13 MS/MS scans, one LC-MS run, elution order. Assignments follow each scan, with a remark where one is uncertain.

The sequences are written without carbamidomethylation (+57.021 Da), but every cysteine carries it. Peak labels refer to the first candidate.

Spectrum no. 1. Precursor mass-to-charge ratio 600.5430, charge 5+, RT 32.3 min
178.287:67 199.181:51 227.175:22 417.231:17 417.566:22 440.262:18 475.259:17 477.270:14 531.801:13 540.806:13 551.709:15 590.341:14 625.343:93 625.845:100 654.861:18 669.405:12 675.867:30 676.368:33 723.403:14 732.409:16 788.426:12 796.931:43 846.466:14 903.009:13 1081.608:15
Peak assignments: 199.181 [a2], 227.175 [b2], 417.231 [y11³⁺], 417.566 [y11³⁺ 13C], 440.262 [y4], 477.270 [y8²⁺], 625.343 [y11²⁺], 625.845 [y11²⁺ 13C], 669.405 [y6], 675.867 [y12²⁺], 676.368 [y12²⁺ 13C], 723.403 [y13-H2O²⁺], 732.409 [y13²⁺], 796.931 [y14²⁺], 846.466 [y15²⁺], 903.009 [y16²⁺]
Candidate peptides:
* ILPAVDKGDALTLVELTPAQHFTKPPAR (0.80)
* ILPAVNKGDALTLVELTPAQHFTKPPAR selected as M+1 (0.10)
More than one peptide fits the precursor and some of the fragments.

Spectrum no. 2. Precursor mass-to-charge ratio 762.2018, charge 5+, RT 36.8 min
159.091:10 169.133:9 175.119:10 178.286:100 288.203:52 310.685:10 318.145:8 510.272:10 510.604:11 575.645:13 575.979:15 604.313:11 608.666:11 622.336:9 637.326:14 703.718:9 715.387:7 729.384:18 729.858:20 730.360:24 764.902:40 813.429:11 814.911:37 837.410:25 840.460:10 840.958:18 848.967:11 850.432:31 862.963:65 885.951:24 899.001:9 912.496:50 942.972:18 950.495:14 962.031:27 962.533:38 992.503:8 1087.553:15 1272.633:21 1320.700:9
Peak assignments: 159.091 [imm. W], 175.119 [y1], 288.203 [y2], 310.685 [b5²⁺], 510.272 [b14³⁺], 510.604 [b14³⁺ 13C], 575.645 [b16³⁺], 575.979 [b16³⁺ 13C], 604.313 [b11²⁺], 608.666 [b17³⁺], 637.326 [y5], 729.384 [b13²⁺], 729.858 [y12²⁺], 730.360 [y12²⁺ 13C], 764.902 [b14²⁺], 813.429 [b15²⁺], 814.911 [y14²⁺], 837.410 [y7], 850.432 [y15²⁺], 862.963 [b16²⁺], 885.951 [y16²⁺], 912.496 [b17²⁺], 942.972 [y17²⁺], 950.495 [y8], 962.031 [b18²⁺], 962.533 [b18²⁺ 13C], 992.503 [y18²⁺], 1087.553 [y9], 1272.633 [y11], 1320.700 [b12]
Candidate peptides:
* VRNHLTGETQALHAPVVVNAAGIWGQHIAEYADLR (0.99)

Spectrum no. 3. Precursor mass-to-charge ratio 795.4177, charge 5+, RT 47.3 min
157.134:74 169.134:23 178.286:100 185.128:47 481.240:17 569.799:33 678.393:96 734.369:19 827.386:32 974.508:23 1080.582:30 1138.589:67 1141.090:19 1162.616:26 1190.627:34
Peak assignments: 157.134 [a2], 185.128 [b2], 569.799 [y10²⁺], 678.393 [y6], 734.369 [b15²⁺], 974.508 [b19²⁺], 1080.582 [b21²⁺], 1138.589 [y10]
Candidate peptides:
* AIVTNDSGLM[Oxidation]HVAAALNRPLVALYGPSSPDFTPPLSHK (0.60)

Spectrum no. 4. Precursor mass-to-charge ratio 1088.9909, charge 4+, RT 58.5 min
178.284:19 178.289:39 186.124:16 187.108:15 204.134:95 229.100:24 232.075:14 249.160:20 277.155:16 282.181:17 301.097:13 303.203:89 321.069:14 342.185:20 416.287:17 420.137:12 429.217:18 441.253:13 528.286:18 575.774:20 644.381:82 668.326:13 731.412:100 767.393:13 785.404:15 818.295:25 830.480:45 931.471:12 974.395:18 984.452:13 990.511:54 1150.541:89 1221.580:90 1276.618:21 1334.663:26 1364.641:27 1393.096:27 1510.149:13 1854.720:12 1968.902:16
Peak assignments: 186.124 [y2-H2O], 187.108 [b2], 204.134 [y2], 229.100 [int PM], 232.075 [int AC], 282.181 [b3-H2O], 303.203 [y3], 321.069 [int CC], 342.185 [int PMI], 416.287 [y4], 420.137 [int CCV], 429.217 [int SPMI], 441.253 [int PMIV], 575.774 [y10²⁺], 644.381 [y6], 731.412 [y7], 785.404 [b8-H2O], 830.480 [y8], 931.471 [b9], 984.452 [b17²⁺], 990.511 [y9], 1150.541 [y10], 1221.580 [y11], 1334.663 [y12], 1393.096 [b24²⁺], 1510.149 [b26²⁺]
Candidate peptides:
* VSIDTSSLQYENDDLMRPDFNNDDYAIACCVSPMIVGK (0.90)

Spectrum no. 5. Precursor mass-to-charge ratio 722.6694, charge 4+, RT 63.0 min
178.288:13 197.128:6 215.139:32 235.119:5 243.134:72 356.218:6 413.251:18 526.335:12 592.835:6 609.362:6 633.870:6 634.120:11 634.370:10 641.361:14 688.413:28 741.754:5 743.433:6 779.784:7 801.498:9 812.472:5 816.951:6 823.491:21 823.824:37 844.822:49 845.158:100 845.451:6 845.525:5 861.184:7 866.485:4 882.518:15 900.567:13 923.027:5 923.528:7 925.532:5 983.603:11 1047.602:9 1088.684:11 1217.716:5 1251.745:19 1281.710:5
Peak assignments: 197.128 [int PV], 215.139 [a2], 235.119 [int PH], 243.134 [b2], 356.218 [b3], 592.835 [y10²⁺], 609.362 [y11-CH4SO²⁺], 633.870 [y22⁴⁺], 634.120 [y22⁴⁺ 13C], 634.370 [y22⁴⁺ 13C2], 641.361 [y11²⁺], 688.413 [y6], 741.754 [y19³⁺], 801.498 [y7], 812.472 [y21³⁺], 844.822 [y22³⁺], 845.158 [y22³⁺ 13C], 882.518 [y23³⁺], 900.567 [y8], 925.532 [y24³⁺], 983.603 [y9-CH4SO], 1047.602 [y9], 1217.716 [y11-CH4SO], 1281.710 [y11]
Candidate peptides:
* IEIPVLPLRDVVVYPHM[Oxidation]VIPLFVGR (0.90)

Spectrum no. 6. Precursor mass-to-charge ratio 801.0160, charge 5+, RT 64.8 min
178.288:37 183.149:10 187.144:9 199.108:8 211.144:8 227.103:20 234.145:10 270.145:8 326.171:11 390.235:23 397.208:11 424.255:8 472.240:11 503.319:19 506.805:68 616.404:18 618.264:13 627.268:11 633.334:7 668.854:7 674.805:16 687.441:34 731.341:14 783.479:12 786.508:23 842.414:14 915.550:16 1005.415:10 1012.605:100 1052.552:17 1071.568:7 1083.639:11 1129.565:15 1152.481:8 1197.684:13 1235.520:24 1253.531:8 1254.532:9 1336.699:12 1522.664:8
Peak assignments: 183.149 [int PI-CO], 187.144 [a2], 199.108 [int PE-CO], 211.144 [int PI], 227.103 [int PE], 234.145 [y2], 326.171 [int PEV], 390.235 [y4], 397.208 [int APEV], 424.255 [int PIVN], 472.240 [b5], 503.319 [y5], 506.805 [y10²⁺], 616.404 [y6], 687.441 [y7], 731.341 [b7], 786.508 [y8], 915.550 [y9], 1005.415 [b10], 1012.605 [y10], 1083.639 [y11], 1152.481 [b11], 1197.684 [y12], 1235.520 [b12-H2O], 1253.531 [b12], 1254.532 [b12 13C], 1522.664 [b15-H2O]
Candidate peptides:
* LTAGEMQGGCFTISSIGGLGTTHFAPIVNAPEVAILGVSK (0.90)

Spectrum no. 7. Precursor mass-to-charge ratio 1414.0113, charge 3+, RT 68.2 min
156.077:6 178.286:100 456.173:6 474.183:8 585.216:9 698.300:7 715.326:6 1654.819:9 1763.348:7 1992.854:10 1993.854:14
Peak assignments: 156.077 [y1], 456.173 [b4-H2O], 474.183 [b4], 585.216 [b5-NH3], 698.300 [b6-NH3], 715.326 [b6], 1763.348 [y31²⁺], 1992.854 [y17], 1993.854 [y17 13C]
Candidate peptides:
* QSEEQISMVILEANAHQLLLPTDDEGQNNVTENYFLH (0.60)

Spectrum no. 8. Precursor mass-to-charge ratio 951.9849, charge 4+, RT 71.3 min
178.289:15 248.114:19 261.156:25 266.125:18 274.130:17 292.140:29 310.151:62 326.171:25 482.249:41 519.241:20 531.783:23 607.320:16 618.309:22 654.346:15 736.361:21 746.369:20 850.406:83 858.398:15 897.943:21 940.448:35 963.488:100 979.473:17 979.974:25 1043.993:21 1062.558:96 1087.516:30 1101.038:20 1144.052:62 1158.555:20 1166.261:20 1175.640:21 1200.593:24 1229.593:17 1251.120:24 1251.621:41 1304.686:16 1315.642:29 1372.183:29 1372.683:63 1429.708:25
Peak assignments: 261.156 [y2], 266.125 [int HQ], 292.140 [b3-H2O], 310.151 [b3], 482.249 [b9²⁺], 519.241 [y4], 531.783 [b10²⁺], 607.320 [b6], 618.309 [y5], 654.346 [int PTVENL], 736.361 [b7], 746.369 [y6], 850.406 [b8], 897.943 [y16²⁺], 940.448 [y8], 963.488 [b9], 979.473 [y17²⁺], 979.974 [y17²⁺ 13C], 1043.993 [y18²⁺], 1062.558 [b10], 1087.516 [y9], 1144.052 [y20²⁺], 1158.555 [y10], 1175.640 [b11], 1200.593 [y21²⁺], 1229.593 [y11], 1251.120 [y22²⁺], 1251.621 [y22²⁺ 13C], 1304.686 [b12], 1315.642 [y23²⁺], 1372.183 [y24²⁺], 1372.683 [y24²⁺ 13C], 1429.708 [y13]
Candidate peptides:
* ATHPTVENLVLETISLEYHEVLSAAFGHQVEENK (0.99)

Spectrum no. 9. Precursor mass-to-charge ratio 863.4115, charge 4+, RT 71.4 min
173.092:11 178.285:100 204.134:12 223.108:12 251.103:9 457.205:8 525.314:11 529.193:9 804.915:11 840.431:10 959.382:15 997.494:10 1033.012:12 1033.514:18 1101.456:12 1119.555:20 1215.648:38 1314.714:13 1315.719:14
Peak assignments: 173.092 [int TA], 204.134 [y2], 223.108 [a2], 251.103 [b2], 525.314 [y5], 529.193 [b4], 804.915 [y14²⁺], 840.431 [y15²⁺], 959.382 [b8], 997.494 [y18²⁺], 1033.012 [y19²⁺], 1033.514 [y19²⁺ 13C], 1101.456 [b10], 1215.648 [y11], 1314.714 [y12], 1315.719 [y12 13C]
Candidate peptides:
* YSYDMLGEAALTAADAQAYMVSYQQAIHAIGK (0.90)

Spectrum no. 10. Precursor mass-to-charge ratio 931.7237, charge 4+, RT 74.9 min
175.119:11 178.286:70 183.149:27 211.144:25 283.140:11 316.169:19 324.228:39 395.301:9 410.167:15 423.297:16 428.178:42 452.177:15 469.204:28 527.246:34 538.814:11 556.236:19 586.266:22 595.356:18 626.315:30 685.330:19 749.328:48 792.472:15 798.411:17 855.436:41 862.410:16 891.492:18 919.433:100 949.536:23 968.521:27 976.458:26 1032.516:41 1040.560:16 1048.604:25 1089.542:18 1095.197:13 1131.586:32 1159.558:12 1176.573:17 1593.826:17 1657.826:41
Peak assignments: 175.119 [y1], 183.149 [int PI-CO], 211.144 [int PI], 283.140 [int PAN], 316.169 [b3], 324.228 [int PII], 423.297 [int PIIV], 428.178 [int PSQD], 469.204 [int PANGE], 527.246 [int PSQDV], 586.266 [y4], 626.315 [int PSQDVV], 685.330 [y5-CH4SO], 749.328 [b7], 798.411 [y6-CH4SO], 855.436 [y7-CH4SO], 862.410 [y6], 919.433 [y7], 968.521 [y8-CH4SO], 976.458 [b9], 1032.516 [y8], 1040.560 [y18²⁺], 1089.542 [b10], 1131.586 [y9], 1159.558 [b11-NH3], 1176.573 [b11], 1593.826 [y14-CH4SO], 1657.826 [y14]
Candidate peptides:
* ALMMSTNNILSPANGEPIIVPSQDVVLGLYYM[Oxidation]TR (0.90)

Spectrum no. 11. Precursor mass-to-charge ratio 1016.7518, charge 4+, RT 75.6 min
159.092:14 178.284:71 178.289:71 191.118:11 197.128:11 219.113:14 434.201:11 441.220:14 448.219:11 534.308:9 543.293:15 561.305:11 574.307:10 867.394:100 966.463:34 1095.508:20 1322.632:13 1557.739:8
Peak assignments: 159.092 [imm. W], 191.118 [a2], 197.128 [int PV], 219.113 [b2], 434.201 [y7²⁺], 441.220 [y3], 448.219 [b5], 543.293 [b6-H2O], 561.305 [b6], 574.307 [int PVFMV], 867.394 [y7], 966.463 [y8], 1095.508 [y9], 1322.632 [y11]
Candidate peptides:
* AFATGLPVFMVNTNTWQTSLSLQSFNLEVPVDDHER (0.60)

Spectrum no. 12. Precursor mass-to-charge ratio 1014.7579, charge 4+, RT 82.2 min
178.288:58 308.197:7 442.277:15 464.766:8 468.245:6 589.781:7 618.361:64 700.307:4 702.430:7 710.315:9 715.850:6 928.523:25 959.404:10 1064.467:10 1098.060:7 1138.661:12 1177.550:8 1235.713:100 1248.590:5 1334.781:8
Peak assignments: 308.197 [int PPL], 442.277 [y4], 464.766 [y8²⁺], 468.245 [int PQEI], 618.361 [y11²⁺], 702.430 [y6], 710.315 [b6], 928.523 [y8], 1064.467 [b9], 1138.661 [y10], 1177.550 [b10], 1235.713 [y11], 1248.590 [b11], 1334.781 [y12]
Candidate peptides:
* AAFEQYPQEIACIIVEPVAGNM[Oxidation]NCVPPLPEFLPGLR (0.90)

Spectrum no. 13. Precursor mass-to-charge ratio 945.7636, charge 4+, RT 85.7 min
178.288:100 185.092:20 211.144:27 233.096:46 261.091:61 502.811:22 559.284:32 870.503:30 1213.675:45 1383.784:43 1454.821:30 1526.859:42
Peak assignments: 211.144 [int LP], 233.096 [a2], 261.091 [b2], 559.284 [y5], 870.503 [y8], 1213.675 [y11], 1383.784 [y13], 1454.821 [y14]
Candidate peptides:
* EMLPLVDKPLIQYVVNECIAAGITEIVLVTHSSK (0.60)

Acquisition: The biological material was derived from Escherichia coli. Sample details: run type: fraction series; strain: K12; material: affinity pull-down eluate from cell lysate; genotype: SPA-tagged nusG; treatment: anti-FLAG pull-down, bait NusG; extract: sulfo-SDA crosslinked tryptic peptides, peptide size exclusion fraction; fraction: SEC fraction 05. The enzyme used for digestion was trypsin. Instrument = Orbitrap Fusion Lumos.